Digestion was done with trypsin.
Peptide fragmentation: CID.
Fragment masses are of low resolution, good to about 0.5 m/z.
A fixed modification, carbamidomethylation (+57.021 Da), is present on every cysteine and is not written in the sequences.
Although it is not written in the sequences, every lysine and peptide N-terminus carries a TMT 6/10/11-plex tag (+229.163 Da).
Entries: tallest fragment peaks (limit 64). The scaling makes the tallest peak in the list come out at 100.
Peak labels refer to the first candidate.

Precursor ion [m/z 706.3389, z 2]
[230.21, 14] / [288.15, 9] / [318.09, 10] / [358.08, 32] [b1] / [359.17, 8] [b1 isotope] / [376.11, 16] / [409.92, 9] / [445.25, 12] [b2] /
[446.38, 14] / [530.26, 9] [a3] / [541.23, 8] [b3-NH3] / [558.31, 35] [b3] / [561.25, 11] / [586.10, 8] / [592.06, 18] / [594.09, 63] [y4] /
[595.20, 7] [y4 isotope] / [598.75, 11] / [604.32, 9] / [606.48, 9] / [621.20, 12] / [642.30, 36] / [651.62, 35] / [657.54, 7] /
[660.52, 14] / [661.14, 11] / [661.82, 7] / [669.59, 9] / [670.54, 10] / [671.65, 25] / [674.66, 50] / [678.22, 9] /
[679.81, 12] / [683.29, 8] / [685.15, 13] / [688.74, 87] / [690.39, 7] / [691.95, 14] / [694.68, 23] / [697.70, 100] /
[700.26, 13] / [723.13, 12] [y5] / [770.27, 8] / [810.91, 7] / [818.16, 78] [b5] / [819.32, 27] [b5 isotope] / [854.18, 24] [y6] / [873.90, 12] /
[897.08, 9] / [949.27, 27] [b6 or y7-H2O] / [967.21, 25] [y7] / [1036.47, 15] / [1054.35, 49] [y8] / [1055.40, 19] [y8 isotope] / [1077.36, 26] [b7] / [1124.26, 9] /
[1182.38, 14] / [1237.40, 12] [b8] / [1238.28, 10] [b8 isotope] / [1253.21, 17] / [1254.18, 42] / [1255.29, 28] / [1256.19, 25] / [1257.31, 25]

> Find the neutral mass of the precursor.
1410.663 Da; that is (m/z − 1.00728) times 2.

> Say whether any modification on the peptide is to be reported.
None to report.

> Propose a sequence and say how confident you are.
QSLMEMQCR [99%]